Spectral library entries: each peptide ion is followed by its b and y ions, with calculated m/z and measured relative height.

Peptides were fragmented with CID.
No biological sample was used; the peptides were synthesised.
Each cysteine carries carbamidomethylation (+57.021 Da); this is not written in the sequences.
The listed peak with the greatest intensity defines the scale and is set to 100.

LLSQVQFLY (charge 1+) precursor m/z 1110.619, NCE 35
442.234	2	y3
442.266	2	b4
541.334	7	b5
570.292	6	y4
669.361	11	y5
669.393	11	b6
797.419	2	y6
816.461	46	b7
884.451	8	y7
929.545	100	b8
997.535	2	y8

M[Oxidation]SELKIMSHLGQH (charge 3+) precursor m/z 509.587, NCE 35
156.077	27	y1
171.082	5	y3²⁺
235.075	20	b2
284.135	4	y2
296.154	22	y5²⁺
303.152	5	b5²⁺
339.670	20	y6²⁺
341.157	38	y3
359.694	5	b6²⁺
364.117	15	b3
405.190	21	y7²⁺
454.241	93	y4
461.732	59	y8²⁺
477.201	36	b4
525.779	24	y9²⁺
537.260	32	b9²⁺
582.321	58	y10²⁺
591.300	18	y5
593.802	18	b10²⁺
605.296	5	b5
622.312	6	b11²⁺
646.843	54	y11²⁺
678.332	41	y6
686.342	100	b12²⁺
690.359	53	y12²⁺
718.380	10	b6
809.372	13	y7
849.421	6	b7
922.456	9	y8
936.453	7	b8
1050.551	1	y9
1073.512	2	b9
1163.635	1	y10
1186.596	1	b10
1243.617	1	b11

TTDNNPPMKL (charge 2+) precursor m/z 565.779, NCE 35
203.103	11	b2
260.197	49	y2
293.175	1	y5²⁺
318.130	3	b3
350.197	1	y6²⁺
391.237	5	y3
407.218	1	y7²⁺
432.173	7	b4
464.731	2	y8²⁺
488.290	28	y4
500.232	20	b9²⁺
515.255	9	y9²⁺
546.215	67	b5
585.343	100	y5
643.268	8	b6
699.386	13	y6
740.321	2	b7
813.429	12	y7
871.361	56	b8
928.456	61	y8
999.456	6	b9
1029.503	2	y9

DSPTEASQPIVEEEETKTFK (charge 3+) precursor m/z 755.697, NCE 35
294.181	1	y2
300.119	1	b3
312.689	1	y5²⁺
395.229	1	y3
401.167	1	b4
506.253	1	y8²⁺
530.209	1	b5
570.775	1	y9²⁺
601.246	2	b6
624.372	1	y5
676.851	1	y11²⁺
688.278	100	b7
725.377	5	y12²⁺
789.406	4	y13²⁺
816.337	1	b8
832.923	18	y14²⁺
868.441	23	y15²⁺
882.457	1	y7
913.390	1	b9
932.962	8	y16²⁺
983.486	7	y17²⁺
986.455	1	b18²⁺
1011.499	2	y8
1026.474	3	b10
1032.013	9	y18²⁺
1059.989	1	b19²⁺
1140.542	1	y9
1239.610	1	y10
1383.627	1	b13
1449.747	1	y12

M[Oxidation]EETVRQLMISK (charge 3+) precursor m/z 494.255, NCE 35
147.113	3	y1
234.145	7	y2
277.085	8	b2
296.180	4	y5²⁺
347.229	8	y3
360.210	2	y6²⁺
406.128	8	b3
438.260	17	y7²⁺
478.269	23	y4
487.794	100	y8²⁺
502.247	5	b8²⁺
507.176	2	b4
538.318	39	y9²⁺
567.768	3	b9²⁺
591.353	8	y5
602.840	87	y10²⁺
606.244	3	b5
624.310	7	b10²⁺
667.361	39	y11²⁺
667.826	39	b11²⁺
719.412	4	y6
762.345	2	b6
875.513	2	y7
890.404	3	b7
974.582	1	y8
1003.488	1	b8
1075.629	1	y9
1134.528	1	b9